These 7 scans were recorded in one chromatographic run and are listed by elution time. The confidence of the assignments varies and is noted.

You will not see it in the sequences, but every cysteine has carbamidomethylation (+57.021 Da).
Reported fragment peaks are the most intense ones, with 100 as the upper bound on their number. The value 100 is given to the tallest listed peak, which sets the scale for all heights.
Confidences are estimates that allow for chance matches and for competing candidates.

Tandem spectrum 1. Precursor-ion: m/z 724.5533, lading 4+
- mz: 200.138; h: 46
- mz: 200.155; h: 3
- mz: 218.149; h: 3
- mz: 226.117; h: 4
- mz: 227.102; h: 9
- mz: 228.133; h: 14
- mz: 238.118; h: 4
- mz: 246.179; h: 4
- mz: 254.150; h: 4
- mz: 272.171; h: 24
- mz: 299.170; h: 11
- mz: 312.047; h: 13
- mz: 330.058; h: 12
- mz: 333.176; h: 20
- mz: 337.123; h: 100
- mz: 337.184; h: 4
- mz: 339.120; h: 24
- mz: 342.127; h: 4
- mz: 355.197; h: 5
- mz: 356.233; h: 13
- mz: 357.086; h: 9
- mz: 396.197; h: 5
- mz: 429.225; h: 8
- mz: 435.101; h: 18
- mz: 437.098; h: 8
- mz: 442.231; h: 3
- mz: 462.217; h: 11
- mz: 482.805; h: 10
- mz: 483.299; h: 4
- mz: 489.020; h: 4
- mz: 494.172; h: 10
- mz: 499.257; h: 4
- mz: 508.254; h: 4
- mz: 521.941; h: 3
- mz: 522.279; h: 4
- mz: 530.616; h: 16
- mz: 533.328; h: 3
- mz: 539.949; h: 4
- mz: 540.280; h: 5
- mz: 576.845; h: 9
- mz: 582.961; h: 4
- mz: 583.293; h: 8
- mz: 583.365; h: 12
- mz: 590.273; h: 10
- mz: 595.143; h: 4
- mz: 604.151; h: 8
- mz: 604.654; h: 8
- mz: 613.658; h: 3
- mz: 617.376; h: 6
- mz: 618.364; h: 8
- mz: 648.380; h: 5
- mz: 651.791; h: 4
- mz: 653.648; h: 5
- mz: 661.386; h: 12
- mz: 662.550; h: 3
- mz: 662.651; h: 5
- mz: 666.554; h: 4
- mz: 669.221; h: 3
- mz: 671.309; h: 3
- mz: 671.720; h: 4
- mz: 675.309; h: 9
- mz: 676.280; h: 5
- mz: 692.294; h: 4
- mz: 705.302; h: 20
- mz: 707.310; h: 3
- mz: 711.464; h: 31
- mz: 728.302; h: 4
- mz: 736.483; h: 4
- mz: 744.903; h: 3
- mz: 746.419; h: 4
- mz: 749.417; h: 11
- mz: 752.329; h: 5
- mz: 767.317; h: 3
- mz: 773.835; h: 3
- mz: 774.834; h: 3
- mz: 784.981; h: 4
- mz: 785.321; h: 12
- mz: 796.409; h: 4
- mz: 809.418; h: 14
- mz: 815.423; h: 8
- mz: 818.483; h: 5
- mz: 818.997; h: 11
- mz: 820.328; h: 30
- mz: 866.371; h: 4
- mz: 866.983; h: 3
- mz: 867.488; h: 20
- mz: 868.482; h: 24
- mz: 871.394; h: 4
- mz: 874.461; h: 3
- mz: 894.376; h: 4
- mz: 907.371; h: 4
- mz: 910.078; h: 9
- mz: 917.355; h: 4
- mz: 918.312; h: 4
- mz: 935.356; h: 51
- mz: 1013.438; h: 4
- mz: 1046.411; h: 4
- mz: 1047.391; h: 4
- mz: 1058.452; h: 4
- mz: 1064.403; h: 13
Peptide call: RKNLAKPGVTST[Phospho]S[Phospho]DSEEDDDQEGEK
Assignment confidence: 0.30
Not ruled out: RKNLAKPGVTST[Phospho]SDS[Phospho]EEDDDQEGEK, 0.30; RKNLAKPGVTSTS[Phospho]DS[Phospho]EEDDDQEGEK, 0.10; RKNLAKPGVTS[Phospho]TS[Phospho]DSEEDDDQEGEK, 0.10; something unlisted, 0.20
The peaks do not settle the modification site.
Annotation (first sequence): y3+ 333.176, y4+ 462.217, y5+ 590.273, y6+ 705.302, y7+ 820.328, y8+ 935.356, y9+ 1064.403, b5+ 583.365, b6+ 711.464, b6++ 356.233, b9++ 482.805, b10++ 533.328, b11++ 576.845, b12-H3PO4++ 618.364, internal PGV 254.150, internal NLA 299.170, internal PGVT 355.197, internal PGVTS 442.231

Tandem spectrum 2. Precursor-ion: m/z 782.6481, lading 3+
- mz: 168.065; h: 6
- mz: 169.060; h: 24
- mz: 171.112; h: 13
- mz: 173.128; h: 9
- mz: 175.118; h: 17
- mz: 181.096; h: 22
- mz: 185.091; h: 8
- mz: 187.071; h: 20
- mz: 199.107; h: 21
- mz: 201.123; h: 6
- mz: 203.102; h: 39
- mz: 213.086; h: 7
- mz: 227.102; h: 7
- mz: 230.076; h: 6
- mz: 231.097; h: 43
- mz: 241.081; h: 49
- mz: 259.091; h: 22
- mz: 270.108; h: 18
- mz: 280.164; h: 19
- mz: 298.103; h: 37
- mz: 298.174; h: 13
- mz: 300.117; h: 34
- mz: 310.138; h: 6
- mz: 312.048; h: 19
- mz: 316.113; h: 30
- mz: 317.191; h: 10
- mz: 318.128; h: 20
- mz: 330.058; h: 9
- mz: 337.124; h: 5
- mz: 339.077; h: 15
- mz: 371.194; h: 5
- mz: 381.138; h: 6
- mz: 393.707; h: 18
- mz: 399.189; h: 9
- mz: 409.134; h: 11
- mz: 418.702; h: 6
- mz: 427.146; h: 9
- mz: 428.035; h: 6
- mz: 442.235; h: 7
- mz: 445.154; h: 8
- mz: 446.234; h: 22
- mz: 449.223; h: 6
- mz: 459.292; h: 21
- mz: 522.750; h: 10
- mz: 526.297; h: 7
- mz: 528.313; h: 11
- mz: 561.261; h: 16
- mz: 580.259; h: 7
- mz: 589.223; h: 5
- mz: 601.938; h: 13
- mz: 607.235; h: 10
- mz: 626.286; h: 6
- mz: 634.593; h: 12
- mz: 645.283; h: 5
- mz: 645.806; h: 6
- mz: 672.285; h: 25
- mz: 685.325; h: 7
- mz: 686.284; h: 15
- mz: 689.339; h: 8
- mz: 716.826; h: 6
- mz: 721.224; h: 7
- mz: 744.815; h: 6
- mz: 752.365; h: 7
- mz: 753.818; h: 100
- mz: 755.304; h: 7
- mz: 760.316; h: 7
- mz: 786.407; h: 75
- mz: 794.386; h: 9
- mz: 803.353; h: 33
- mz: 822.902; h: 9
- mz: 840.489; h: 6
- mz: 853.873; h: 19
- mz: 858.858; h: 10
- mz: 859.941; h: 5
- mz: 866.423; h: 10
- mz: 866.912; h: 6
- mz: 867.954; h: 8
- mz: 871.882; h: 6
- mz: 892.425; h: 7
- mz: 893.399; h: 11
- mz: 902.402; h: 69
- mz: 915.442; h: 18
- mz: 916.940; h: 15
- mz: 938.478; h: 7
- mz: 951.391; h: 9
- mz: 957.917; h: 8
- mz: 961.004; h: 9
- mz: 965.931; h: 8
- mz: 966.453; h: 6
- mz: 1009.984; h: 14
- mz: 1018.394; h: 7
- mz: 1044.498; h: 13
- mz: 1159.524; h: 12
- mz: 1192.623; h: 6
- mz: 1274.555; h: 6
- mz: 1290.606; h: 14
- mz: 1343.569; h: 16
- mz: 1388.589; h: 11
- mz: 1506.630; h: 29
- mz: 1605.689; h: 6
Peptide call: EGEEPTVYS[Phospho]DDEEPKDEAAR
Assignment confidence: 0.99
Mods: phosphorylation on S9; Precursor error: +0.2 ppm; Bond coverage: 12 of 19
Annotation: y1+ 175.118, y3+ 317.191, y4+ 446.234, y5+ 561.261, y7+ 786.407, y7++ 393.707, y8+ 915.442, y9+ 1044.498, y9++ 522.750, y10+ 1159.524, y10++ 580.259, y11+ 1274.555, y16++ 951.391, b2+ 187.071, b3+ 316.113, b4+ 445.154, y8-H2O++ 449.223, y12-H3PO4+ 1343.569, y12-H3PO4++ 672.285, y13-H3PO4+ 1506.630, y13-H3PO4++ 753.818, y14-H3PO4+ 1605.689, y14-H3PO4++ 803.353, y15-H3PO4++ 853.873, y16-H3PO4++ 902.402, b2-H2O+ 169.060, b3-H2O+ 298.103, b4-H2O+ 427.146, internal PT-CO 171.112, internal TV-CO 173.128, internal PT-H2O 181.096, internal PT 199.107, internal TV 201.123, internal EP 227.102, internal EE-CO 231.097, internal EE-H2O 241.081, internal EE 259.091, internal PTV-H2O 280.164, internal PTV 298.174

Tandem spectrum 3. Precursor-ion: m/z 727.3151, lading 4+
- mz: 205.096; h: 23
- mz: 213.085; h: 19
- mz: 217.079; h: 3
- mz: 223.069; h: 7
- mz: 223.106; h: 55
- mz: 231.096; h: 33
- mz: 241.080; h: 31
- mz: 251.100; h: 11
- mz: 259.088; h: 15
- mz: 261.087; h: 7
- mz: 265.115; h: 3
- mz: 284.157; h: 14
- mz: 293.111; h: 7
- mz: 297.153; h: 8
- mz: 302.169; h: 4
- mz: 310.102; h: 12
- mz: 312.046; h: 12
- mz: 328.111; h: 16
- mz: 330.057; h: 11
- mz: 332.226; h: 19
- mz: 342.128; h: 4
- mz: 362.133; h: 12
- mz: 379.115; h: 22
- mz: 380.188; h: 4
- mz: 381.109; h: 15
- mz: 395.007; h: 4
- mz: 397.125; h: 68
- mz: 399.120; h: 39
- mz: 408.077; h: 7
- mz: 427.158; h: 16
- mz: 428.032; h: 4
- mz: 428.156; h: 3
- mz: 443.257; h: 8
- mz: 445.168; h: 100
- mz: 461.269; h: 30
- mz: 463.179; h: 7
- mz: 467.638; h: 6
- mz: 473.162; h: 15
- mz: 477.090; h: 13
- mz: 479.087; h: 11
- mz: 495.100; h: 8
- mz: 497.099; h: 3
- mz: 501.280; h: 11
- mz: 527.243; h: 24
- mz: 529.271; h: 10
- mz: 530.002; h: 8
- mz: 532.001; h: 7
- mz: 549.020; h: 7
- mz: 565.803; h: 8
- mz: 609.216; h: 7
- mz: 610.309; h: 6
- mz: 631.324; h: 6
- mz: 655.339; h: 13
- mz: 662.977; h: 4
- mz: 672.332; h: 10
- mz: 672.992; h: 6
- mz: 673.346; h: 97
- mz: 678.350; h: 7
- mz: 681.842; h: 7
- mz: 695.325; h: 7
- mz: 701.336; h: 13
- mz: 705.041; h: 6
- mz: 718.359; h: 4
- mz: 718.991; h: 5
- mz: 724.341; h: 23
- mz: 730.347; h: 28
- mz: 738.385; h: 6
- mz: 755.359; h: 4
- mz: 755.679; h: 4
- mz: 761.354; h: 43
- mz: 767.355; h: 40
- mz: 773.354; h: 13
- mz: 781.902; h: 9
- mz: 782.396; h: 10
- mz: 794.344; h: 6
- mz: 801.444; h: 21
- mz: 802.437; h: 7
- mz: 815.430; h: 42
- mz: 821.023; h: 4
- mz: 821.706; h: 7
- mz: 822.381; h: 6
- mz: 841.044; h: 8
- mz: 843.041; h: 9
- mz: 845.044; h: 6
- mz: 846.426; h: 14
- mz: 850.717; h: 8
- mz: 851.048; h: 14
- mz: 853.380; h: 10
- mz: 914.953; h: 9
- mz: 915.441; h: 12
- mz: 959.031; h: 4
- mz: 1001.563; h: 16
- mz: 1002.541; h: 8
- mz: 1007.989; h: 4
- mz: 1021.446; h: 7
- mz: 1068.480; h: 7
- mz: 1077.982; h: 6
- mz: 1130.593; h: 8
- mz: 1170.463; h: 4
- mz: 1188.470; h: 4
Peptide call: EES[Phospho]YESSGEHESLTMESLKPDEGKK
Assignment confidence: 0.75
Not ruled out: EESYES[Phospho]SGEHESLTMESLKPDEGKK, 0.15; EESY[Phospho]ESSGEHESLTMESLKPDEGKK, 0.05
The peaks do not settle the modification site.
Annotation (first sequence): y3+ 332.226, y4+ 461.269, y6+ 673.346, y7+ 801.444, y9+ 1001.563, y9++ 501.280, y10+ 1130.593, y10++ 565.803, y11++ 631.324, y12++ 681.842, y13++ 738.385, y14++ 781.902, y15++ 846.426, y16++ 914.953, y16+++ 610.309, y18++ 1007.989, y18+++ 672.332, y19+++ 701.336, y20+++ 730.347, y21+++ 773.354, b2+ 259.088, y4-H2O+ 443.257, y6-H2O+ 655.339, b2-H2O+ 241.080, b3-H3PO4+ 328.111, b3-H2O+ 408.077, a2+ 231.096, internal SLT-H2O 284.157, internal SLT 302.169, internal PDE 342.128, internal TME 362.133, internal PDEGK 527.243

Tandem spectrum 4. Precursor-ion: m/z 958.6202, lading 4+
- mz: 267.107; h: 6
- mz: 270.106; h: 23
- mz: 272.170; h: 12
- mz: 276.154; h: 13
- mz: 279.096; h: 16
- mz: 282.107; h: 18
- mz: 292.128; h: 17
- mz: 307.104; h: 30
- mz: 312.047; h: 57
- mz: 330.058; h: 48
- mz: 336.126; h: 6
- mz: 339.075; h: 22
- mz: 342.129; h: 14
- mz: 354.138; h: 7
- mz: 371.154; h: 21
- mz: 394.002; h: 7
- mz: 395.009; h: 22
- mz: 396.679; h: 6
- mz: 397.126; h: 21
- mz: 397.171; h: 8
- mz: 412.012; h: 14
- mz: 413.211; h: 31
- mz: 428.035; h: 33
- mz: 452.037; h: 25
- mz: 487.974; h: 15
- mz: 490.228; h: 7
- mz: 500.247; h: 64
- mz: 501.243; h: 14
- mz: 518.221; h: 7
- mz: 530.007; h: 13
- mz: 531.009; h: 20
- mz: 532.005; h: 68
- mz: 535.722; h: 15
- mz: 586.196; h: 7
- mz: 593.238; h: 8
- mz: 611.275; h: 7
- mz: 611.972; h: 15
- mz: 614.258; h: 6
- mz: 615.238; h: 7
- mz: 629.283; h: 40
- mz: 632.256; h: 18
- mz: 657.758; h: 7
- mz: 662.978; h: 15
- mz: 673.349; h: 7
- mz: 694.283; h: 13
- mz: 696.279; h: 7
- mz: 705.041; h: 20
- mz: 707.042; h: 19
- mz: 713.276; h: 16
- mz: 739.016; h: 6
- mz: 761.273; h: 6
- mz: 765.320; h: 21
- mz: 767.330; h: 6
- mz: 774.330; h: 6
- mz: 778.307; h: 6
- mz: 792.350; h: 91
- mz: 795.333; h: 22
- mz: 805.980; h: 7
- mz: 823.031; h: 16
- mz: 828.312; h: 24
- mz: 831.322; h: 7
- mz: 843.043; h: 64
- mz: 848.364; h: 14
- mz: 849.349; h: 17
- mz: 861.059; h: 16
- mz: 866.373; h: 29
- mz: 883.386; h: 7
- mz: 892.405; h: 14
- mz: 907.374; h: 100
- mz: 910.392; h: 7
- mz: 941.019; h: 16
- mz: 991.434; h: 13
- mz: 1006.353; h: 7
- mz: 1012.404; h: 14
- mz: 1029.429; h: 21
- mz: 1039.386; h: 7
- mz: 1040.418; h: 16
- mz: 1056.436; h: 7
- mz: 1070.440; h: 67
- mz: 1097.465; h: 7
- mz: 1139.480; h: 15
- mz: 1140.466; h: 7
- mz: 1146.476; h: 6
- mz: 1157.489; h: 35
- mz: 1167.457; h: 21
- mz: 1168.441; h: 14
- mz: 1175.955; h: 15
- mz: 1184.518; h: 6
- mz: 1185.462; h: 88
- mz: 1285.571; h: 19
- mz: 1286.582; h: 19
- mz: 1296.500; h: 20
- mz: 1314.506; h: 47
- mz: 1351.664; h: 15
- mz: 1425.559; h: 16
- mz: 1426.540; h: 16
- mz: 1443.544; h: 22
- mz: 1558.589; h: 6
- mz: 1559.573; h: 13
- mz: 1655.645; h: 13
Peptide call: TPGDFNYAYQKPES[Phospho]TTES[Phospho]PDEEDYDYESHEK
Assignment confidence: 0.40
Not ruled out: TPGDFNYAYQKPEST[Phospho]TES[Phospho]PDEEDYDYESHEK, 0.20; TPGDFNYAYQKPESTT[Phospho]ES[Phospho]PDEEDYDYESHEK, 0.20; TPGDFNYAYQKPES[Phospho]TT[Phospho]ESPDEEDYDYESHEK, 0.05
The peaks do not settle the modification site.
Annotation (first sequence): y2+ 276.154, y3+ 413.211, y4+ 500.247, y5+ 629.283, y6+ 792.350, y6++ 396.679, y7+ 907.374, y8+ 1070.440, y8++ 535.722, y9+ 1185.462, y9++ 593.238, y10+ 1314.506, y10++ 657.758, y11+ 1443.544, y12+ 1558.589, y13+ 1655.645, y13++ 828.312, b4+ 371.154, b5+ 518.221, b6+ 632.256, b7+ 795.333, b8+ 866.373, b9+ 1029.429, b10+ 1157.489, b11+ 1285.571, y5-H2O+ 611.275, y6-H2O+ 774.330, y9-H2O+ 1167.457, y9-NH3+ 1168.441, y10-H2O+ 1296.500, y11-H2O+ 1425.559, y11-NH3+ 1426.540, y11-H2O++ 713.276, b6-H2O+ 614.258, b6-NH3+ 615.238, b7-NH3+ 778.307, b8-H2O+ 848.364, b8-NH3+ 849.349, b9-NH3+ 1012.404, b10-H2O+ 1139.480, b10-NH3+ 1140.466, b14-NH3++ 831.322, a5+ 490.228, a7+ 767.330, internal HE 267.107, internal PGD 270.106, internal DY 279.096, internal YQ 292.128, internal ESH-H2O 336.126, internal PDE 342.129, internal ESH 354.138, internal PDEED 586.196, internal PGDFNY 694.283, b11+ iso1 1286.582

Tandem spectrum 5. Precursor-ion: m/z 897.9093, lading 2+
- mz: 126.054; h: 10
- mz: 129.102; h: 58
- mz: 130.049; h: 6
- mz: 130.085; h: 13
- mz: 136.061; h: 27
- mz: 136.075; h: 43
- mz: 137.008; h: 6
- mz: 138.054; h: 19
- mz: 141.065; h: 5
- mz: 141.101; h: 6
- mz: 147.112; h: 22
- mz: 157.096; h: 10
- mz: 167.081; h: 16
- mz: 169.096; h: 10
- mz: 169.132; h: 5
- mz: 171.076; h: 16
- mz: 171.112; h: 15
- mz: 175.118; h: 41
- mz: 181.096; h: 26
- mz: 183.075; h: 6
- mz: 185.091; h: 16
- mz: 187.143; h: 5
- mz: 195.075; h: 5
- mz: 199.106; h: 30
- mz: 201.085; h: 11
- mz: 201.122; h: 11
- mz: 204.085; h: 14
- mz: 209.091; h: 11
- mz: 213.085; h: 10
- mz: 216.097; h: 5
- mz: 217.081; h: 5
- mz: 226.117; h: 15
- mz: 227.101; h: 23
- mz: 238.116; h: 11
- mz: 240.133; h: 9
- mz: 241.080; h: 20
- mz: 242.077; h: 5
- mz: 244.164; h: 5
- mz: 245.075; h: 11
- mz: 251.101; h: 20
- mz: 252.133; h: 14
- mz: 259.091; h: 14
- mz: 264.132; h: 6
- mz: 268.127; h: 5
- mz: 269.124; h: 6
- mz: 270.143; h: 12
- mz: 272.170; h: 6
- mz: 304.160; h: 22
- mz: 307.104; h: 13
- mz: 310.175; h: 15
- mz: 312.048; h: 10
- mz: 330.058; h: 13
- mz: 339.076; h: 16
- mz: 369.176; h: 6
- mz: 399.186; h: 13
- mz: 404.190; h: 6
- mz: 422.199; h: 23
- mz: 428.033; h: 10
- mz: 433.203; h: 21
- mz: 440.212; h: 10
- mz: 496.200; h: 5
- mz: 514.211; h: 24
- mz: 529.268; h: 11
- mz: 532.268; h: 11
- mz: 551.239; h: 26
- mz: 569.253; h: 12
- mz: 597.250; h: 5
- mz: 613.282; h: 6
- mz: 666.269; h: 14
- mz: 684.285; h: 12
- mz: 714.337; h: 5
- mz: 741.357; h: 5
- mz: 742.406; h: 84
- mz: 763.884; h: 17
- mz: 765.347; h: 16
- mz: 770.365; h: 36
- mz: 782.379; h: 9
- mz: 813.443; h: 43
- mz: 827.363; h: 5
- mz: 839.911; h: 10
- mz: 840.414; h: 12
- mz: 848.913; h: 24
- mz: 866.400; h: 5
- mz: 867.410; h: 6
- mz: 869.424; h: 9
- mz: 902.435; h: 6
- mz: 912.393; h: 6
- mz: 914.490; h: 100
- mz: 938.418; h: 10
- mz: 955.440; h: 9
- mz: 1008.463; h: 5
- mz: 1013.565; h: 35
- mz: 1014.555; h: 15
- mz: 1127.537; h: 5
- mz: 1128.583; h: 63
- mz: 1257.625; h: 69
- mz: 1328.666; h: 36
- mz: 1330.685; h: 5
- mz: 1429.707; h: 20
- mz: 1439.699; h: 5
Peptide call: ST[Phospho]PTAEDVTAPLVEER
Assignment confidence: 0.60
Not ruled out: S[Phospho]TPTAEDVTAPLVEER, 0.40
The peaks do not settle the modification site.
Annotation (first sequence): y1+ 175.118, y2+ 304.160, y3+ 433.203, y4+ 532.268, y6+ 742.406, y7+ 813.443, y8+ 914.490, y9+ 1013.565, y10+ 1128.583, y11+ 1257.625, y12+ 1328.666, y13+ 1429.707, y14++ 763.884, b2-H3PO4+ 171.076, b3-H3PO4+ 268.127, b4-H3PO4+ 369.176, b5-H3PO4+ 440.212, b6-H3PO4+ 569.253, b7-H3PO4+ 684.285, b10-H3PO4+ 955.440, precursor-H3PO4++ 848.913, internal AP-CO 141.101, internal AP 169.096, internal PT-CO 171.112, internal PT-H2O 181.096, internal AE-H2O 183.075, internal PT 199.106, internal AE 201.085, internal VT 201.122, internal ED-CO 217.081, internal EE-H2O 241.080, internal ED 245.075, internal PTA-H2O 252.133, internal EE 259.091, internal PTA 270.143, internal PTAE 399.186, internal PTAED 514.211, internal PTAEDV 613.282

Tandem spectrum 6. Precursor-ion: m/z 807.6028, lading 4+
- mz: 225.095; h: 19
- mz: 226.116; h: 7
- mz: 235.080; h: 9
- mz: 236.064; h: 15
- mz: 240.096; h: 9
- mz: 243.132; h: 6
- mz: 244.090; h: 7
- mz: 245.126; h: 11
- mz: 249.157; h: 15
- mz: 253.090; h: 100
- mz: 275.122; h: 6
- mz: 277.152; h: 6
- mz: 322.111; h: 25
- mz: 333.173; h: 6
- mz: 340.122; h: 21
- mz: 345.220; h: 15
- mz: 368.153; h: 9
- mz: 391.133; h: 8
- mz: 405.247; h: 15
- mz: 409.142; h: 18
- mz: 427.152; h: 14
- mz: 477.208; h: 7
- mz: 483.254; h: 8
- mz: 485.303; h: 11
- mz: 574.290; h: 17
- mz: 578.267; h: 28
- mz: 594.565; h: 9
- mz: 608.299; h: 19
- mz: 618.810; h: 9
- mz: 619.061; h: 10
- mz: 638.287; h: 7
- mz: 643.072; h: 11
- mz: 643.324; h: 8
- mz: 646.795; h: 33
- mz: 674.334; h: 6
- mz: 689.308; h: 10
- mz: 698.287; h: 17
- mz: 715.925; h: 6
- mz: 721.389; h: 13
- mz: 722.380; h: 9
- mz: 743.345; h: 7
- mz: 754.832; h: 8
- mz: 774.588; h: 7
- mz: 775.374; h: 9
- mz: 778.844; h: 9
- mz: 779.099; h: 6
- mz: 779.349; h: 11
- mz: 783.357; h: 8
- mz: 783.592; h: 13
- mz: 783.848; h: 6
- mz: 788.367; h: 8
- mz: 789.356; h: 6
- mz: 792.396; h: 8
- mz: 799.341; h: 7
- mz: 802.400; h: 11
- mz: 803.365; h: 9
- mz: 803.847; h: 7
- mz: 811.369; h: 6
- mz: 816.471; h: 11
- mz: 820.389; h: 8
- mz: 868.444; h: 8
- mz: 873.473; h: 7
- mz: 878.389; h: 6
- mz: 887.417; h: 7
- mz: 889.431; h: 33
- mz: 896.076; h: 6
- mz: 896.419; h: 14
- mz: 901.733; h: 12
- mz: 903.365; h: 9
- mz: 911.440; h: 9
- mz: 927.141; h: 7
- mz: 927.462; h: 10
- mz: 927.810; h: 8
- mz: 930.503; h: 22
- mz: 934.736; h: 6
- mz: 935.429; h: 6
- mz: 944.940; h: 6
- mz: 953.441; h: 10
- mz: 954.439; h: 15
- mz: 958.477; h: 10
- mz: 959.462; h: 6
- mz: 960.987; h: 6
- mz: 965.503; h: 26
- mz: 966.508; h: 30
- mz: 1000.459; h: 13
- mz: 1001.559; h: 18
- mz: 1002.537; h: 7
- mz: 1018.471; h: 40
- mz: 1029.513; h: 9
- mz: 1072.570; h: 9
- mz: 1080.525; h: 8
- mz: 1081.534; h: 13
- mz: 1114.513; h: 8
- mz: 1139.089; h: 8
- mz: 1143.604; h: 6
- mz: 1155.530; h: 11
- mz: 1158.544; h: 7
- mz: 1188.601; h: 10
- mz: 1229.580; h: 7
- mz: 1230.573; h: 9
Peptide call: DHSSPFYS[Phospho]PSHNGLLTDHHESLDNDVAR
Assignment confidence: 0.85
Not ruled out: DHSSPFYSPS[Phospho]HNGLLTDHHESLDNDVAR, 0.05
The peaks do not settle the modification site.
Mods: phosphorylation on S8; Precursor error: +2.5 ppm; Bond coverage: 15 of 27
Annotation (first sequence): y3+ 345.220, y5+ 574.290, y6+ 689.308, y7+ 802.400, y8+ 889.431, y9+ 1018.471, y10+ 1155.530, y10++ 578.267, y11++ 646.795, y13++ 754.832, y14++ 811.369, y16++ 896.419, y17++ 953.441, b2+ 253.090, b3+ 340.122, b4+ 427.152, y9-H2O+ 1000.459, y11-NH3++ 638.287, y16-H2O++ 887.417, y17-NH3++ 944.940, b2-H2O+ 235.080, b3-H2O+ 322.111, b4-H2O+ 409.142, b8-H3PO4+ 903.365, b13-H3PO4++ 698.287, a2+ 225.095, internal PF 245.126, internal HH 275.122

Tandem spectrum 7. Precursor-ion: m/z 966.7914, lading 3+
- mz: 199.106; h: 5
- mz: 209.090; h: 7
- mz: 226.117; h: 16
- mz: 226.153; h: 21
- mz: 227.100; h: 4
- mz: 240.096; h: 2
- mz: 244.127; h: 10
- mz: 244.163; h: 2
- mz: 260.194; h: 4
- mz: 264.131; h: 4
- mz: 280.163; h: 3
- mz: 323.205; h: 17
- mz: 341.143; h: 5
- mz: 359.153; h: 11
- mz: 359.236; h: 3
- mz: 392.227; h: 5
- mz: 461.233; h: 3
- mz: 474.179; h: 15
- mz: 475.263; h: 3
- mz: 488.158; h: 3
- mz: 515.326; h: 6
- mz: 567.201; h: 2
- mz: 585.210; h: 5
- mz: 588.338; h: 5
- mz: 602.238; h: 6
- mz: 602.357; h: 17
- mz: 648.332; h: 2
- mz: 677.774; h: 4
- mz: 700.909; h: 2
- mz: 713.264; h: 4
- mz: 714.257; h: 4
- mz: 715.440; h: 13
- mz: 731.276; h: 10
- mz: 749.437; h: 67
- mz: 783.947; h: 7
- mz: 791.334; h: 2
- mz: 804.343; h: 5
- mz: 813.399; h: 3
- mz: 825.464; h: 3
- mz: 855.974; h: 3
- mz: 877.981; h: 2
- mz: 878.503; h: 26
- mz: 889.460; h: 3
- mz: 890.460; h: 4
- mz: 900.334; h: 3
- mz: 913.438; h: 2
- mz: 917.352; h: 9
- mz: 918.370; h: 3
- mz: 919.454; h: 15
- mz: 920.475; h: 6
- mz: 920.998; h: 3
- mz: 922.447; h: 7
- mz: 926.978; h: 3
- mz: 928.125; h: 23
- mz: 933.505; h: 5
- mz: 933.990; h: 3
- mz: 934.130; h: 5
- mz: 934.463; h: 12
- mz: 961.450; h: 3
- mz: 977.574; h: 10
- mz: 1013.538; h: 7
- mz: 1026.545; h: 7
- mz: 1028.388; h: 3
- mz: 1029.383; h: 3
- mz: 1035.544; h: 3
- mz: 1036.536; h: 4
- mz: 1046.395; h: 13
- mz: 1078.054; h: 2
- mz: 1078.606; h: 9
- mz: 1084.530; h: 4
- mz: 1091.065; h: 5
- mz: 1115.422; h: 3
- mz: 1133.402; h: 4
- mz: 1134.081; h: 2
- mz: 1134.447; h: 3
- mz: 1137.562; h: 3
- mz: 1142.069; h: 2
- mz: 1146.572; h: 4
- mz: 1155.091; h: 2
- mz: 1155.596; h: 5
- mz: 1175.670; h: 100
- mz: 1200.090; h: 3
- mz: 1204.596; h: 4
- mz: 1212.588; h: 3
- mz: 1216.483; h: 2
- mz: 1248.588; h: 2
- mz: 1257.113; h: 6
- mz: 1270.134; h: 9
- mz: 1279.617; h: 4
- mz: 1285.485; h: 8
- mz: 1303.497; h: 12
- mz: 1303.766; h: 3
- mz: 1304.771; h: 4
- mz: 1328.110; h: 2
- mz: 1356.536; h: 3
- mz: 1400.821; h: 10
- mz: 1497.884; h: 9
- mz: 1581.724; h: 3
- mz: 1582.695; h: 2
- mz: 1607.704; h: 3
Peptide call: DKDDQEWESTS[Phospho]PPKPTVYISGVIAR
Assignment confidence: 0.95
Mods: phosphorylation on S11; Precursor error: +1.4 ppm; Bond coverage: 18 of 24
Annotation: y3+ 359.236, y5+ 515.326, y6+ 602.357, y7+ 715.440, y8+ 878.503, y9+ 977.574, y10+ 1078.606, y11+ 1175.670, y11++ 588.338, y12+ 1303.766, y13+ 1400.821, y13++ 700.909, y14+ 1497.884, y14++ 749.437, y17++ 926.978, y19++ 1084.530, y23++ 1328.110, b2+ 244.127, b3+ 359.153, b4+ 474.179, b5+ 602.238, b6+ 731.276, b7+ 917.352, b8+ 1046.395, y15-H3PO4++ 783.947, y17-H3PO4++ 877.981, y19-H3PO4++ 1035.544, b2-H2O+ 226.117, b2-NH3+ 227.100, b3-H2O+ 341.143, b5-NH3+ 585.210, b6-H2O+ 713.264, b6-NH3+ 714.257, b7-NH3+ 900.334, b8-H2O+ 1028.388, b8-NH3+ 1029.383, b9-H2O+ 1115.422, b10-H2O+ 1216.483, b11-H3PO4+ 1303.497, precursor-H3PO4+++ 934.130, internal PT 199.106, internal PK 226.153, internal PPK 323.205, internal PTVY 461.233, internal DDQE 488.158, precursor-H3PO4+++ iso1 934.463, y12+ iso1 1304.771

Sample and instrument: Organisms in this study: Macaca mulatta and Rattus norvegicus. The enzyme used for digestion was trypsin. Source instrument: Q Exactive.